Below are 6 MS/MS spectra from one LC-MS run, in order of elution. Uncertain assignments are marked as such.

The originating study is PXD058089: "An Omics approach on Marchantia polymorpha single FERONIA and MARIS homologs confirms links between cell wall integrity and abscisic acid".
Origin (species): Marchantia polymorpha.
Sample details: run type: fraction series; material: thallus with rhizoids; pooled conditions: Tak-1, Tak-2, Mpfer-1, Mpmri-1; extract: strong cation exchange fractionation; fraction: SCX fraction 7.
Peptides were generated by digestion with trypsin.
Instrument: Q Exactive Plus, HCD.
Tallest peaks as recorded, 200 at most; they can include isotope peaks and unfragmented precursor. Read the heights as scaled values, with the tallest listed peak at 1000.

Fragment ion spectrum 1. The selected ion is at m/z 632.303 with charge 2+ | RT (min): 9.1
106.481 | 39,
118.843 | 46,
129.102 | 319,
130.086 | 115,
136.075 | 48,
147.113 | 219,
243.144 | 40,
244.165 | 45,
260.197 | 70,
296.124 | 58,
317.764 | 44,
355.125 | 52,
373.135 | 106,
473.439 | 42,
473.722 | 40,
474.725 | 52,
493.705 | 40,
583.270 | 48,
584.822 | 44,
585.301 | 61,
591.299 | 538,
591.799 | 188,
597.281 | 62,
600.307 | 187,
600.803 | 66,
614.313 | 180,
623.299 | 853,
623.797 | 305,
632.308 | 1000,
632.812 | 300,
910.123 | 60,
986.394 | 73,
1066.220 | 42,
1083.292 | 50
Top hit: no reliable match

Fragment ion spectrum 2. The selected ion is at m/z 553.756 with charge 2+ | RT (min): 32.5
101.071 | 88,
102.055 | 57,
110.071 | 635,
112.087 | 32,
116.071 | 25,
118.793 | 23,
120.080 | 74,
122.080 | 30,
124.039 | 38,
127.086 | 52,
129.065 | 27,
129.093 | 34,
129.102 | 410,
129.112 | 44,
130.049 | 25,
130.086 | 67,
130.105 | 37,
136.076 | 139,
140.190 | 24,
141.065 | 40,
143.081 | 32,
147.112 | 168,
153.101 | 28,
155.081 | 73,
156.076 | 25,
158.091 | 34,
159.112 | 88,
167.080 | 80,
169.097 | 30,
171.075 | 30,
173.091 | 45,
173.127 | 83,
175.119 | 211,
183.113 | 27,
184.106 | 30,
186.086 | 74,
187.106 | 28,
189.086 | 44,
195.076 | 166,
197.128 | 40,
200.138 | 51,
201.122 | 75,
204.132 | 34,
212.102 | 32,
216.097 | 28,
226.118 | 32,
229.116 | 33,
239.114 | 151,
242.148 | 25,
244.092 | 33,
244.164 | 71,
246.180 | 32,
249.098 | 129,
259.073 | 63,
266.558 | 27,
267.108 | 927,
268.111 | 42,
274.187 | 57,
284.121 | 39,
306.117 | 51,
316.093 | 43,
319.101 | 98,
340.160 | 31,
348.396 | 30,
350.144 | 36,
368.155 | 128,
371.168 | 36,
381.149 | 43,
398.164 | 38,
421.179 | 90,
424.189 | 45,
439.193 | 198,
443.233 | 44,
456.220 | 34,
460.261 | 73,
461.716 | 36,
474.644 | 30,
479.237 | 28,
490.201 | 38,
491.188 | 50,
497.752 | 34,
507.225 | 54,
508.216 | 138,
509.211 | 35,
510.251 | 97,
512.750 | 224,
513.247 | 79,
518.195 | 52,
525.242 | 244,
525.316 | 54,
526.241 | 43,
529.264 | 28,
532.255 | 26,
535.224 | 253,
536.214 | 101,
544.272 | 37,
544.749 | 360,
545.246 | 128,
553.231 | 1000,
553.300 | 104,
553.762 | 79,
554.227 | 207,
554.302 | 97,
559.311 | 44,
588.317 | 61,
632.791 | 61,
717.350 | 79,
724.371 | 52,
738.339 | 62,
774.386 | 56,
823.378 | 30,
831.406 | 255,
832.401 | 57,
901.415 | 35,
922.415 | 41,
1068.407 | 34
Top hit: QM[+15.9949]GGEQWVR - 90%
Formula: C46H71N15O15S; Cleavages seen: 6 of 8
Identified fragments: 101.07 (a1) | 102.06 (imm. E) | 112.09 (imm. R-NH3) | 129.11 (imm. R) | 158.09 (y1-NH3) | 175.12 (y1) | 212.10 (b2-CH4SO) | 259.07 (b2-NH3) | 274.19 (y2) | 316.09 (b3-NH3) | 443.23 (y3-NH3) | 460.26 (y3) | 544.75 (parent-H2O^2) | 545.25 (parent-H2O^2+i) | 588.32 (y4) | 774.39 (y6) | 831.41 (y7)

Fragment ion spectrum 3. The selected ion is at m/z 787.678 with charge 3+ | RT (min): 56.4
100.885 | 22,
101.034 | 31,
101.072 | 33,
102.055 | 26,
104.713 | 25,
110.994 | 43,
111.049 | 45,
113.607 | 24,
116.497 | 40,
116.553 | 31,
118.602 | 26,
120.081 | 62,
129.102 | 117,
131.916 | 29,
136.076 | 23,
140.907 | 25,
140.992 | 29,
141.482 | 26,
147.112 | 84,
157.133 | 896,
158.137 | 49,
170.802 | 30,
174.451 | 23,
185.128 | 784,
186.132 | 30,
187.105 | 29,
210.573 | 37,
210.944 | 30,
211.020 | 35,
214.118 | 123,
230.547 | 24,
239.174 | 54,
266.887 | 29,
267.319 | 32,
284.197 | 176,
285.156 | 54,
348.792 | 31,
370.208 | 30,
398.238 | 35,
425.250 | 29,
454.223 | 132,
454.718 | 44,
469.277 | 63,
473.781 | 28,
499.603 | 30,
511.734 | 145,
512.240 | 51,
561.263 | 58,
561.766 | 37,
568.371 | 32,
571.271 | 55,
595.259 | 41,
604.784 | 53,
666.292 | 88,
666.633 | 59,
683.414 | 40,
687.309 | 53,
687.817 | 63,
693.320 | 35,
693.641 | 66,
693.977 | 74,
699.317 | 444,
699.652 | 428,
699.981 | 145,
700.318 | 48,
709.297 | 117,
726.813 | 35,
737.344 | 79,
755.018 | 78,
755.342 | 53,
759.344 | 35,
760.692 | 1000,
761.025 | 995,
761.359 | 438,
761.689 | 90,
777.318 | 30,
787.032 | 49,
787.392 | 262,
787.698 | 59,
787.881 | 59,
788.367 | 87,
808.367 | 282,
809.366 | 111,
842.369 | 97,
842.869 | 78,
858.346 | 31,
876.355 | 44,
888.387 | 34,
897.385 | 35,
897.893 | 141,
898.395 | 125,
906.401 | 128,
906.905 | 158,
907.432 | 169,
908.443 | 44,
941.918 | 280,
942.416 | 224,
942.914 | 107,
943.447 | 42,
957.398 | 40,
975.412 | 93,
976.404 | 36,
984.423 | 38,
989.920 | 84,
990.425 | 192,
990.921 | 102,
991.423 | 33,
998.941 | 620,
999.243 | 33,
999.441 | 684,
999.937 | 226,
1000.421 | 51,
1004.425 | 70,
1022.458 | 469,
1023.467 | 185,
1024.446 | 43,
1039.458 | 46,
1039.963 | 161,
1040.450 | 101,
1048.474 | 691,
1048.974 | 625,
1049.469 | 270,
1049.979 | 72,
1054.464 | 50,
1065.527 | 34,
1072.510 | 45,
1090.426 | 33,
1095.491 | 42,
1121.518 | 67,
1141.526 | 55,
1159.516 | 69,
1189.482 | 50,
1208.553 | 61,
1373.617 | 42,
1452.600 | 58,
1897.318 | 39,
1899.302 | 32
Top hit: unidentified

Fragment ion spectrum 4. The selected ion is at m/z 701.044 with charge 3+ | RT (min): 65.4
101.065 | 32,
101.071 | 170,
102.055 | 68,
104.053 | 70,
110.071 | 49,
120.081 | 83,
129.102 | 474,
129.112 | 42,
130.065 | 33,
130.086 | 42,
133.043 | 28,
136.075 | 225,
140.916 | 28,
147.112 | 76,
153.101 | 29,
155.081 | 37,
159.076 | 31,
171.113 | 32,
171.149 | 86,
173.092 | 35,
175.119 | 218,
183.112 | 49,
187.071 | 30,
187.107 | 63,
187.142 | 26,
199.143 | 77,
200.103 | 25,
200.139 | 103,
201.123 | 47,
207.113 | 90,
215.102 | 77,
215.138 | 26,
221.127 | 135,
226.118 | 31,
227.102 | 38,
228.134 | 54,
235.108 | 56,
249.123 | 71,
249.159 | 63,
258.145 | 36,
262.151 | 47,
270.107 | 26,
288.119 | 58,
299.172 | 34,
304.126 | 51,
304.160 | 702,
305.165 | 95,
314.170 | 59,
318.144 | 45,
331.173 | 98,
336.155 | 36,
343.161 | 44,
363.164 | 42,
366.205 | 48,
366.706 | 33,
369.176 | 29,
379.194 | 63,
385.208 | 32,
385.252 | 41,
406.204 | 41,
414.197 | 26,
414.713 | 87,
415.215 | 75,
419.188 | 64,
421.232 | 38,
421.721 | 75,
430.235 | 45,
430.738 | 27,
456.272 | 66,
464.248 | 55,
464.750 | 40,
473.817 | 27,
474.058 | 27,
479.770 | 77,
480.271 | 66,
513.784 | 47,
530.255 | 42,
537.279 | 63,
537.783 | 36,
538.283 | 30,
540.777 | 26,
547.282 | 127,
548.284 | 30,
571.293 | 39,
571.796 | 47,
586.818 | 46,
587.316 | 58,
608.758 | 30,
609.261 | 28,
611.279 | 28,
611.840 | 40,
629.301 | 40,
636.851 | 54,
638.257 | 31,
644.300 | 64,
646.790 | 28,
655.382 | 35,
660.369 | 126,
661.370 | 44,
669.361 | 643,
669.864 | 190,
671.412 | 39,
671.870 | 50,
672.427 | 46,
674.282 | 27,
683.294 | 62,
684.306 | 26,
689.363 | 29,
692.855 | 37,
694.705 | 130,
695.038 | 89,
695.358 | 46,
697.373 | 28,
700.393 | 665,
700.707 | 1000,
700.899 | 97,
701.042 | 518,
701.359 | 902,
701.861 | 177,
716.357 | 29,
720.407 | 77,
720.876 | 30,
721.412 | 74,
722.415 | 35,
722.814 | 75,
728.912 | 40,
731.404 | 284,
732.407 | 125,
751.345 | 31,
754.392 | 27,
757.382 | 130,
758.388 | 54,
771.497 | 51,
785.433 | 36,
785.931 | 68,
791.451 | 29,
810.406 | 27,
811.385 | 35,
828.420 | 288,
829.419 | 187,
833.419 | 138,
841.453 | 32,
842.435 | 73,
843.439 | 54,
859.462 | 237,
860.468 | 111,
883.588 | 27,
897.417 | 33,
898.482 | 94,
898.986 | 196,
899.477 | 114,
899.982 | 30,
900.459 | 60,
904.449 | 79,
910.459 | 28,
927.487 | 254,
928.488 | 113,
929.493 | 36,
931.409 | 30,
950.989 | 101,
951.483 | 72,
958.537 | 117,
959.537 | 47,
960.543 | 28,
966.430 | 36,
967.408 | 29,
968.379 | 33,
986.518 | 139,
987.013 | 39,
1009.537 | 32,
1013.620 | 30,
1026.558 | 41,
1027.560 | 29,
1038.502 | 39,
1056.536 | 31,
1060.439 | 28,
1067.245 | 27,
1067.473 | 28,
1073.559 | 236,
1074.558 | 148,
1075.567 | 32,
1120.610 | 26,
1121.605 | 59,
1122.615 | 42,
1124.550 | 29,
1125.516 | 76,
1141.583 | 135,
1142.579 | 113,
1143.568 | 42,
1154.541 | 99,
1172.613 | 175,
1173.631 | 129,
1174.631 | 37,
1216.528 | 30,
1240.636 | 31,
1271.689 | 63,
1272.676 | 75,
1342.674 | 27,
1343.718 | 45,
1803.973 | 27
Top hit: no confident match

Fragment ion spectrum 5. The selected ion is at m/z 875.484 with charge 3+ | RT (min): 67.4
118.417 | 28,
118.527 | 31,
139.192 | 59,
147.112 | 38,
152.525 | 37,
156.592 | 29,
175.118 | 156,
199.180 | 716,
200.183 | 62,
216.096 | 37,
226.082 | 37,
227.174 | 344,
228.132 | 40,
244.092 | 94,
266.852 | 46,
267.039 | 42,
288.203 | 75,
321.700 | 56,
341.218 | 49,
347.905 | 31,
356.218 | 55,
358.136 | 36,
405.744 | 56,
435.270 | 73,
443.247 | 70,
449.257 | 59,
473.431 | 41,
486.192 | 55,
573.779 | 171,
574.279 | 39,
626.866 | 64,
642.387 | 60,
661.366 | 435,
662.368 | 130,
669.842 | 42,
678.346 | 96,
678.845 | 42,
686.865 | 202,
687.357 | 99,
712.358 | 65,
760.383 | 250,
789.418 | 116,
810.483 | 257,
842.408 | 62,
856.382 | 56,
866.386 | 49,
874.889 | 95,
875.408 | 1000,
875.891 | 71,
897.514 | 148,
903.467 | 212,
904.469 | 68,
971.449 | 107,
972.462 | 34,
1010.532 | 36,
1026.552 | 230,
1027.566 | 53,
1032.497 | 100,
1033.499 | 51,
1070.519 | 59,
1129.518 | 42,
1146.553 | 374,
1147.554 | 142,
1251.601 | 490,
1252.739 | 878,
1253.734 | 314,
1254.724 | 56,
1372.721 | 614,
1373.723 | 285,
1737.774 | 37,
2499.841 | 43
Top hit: unidentified

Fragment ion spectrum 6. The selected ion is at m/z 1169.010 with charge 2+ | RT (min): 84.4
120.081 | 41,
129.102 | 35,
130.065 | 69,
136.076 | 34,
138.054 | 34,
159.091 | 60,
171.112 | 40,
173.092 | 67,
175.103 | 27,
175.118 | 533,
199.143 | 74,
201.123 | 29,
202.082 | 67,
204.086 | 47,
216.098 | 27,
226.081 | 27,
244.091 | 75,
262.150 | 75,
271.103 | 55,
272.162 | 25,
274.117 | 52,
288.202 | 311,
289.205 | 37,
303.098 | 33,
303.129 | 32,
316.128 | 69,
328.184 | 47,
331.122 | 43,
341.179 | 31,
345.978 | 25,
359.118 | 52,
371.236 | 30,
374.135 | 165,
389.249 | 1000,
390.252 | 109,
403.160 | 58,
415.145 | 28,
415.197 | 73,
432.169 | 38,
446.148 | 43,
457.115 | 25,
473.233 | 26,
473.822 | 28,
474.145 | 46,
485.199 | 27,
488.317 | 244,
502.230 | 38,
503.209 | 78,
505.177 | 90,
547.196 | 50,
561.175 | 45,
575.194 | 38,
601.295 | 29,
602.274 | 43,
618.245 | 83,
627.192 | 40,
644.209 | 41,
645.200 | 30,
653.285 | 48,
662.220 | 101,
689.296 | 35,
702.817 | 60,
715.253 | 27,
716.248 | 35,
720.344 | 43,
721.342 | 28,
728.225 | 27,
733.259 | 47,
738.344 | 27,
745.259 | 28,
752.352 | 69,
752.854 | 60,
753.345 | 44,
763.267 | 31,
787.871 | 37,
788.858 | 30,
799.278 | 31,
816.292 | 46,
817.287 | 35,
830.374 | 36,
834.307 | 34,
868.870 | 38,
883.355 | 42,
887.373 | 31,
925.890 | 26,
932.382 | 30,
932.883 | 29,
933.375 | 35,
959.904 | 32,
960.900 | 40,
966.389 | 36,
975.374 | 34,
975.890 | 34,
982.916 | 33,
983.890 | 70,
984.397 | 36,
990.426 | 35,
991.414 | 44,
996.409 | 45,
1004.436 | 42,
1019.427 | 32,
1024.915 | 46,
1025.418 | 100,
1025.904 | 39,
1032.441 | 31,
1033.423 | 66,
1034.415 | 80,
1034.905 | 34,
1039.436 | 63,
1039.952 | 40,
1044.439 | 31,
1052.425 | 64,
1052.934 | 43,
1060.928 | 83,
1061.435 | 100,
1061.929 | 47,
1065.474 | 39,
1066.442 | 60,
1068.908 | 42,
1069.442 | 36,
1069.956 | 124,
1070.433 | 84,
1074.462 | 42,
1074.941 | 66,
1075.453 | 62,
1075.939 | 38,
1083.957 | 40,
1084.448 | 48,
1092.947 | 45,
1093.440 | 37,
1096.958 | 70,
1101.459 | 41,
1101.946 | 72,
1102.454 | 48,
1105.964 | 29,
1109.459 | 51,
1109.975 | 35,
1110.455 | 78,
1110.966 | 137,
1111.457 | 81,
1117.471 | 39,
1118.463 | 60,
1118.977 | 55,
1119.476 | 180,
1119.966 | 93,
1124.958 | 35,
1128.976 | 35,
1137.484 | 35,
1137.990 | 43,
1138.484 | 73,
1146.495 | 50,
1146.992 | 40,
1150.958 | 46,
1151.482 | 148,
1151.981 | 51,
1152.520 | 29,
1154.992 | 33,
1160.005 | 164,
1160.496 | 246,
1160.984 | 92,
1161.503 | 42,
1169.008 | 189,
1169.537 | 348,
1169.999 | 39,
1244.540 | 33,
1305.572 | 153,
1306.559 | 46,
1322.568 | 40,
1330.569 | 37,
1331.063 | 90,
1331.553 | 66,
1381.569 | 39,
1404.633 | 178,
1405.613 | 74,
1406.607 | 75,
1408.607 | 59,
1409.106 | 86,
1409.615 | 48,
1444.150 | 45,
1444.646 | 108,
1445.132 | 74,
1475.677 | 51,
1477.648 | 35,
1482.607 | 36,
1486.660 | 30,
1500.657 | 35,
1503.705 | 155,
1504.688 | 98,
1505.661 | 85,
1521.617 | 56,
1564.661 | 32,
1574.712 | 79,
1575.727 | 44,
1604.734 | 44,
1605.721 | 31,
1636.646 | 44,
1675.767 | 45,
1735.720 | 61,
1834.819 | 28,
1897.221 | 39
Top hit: no peptide assigned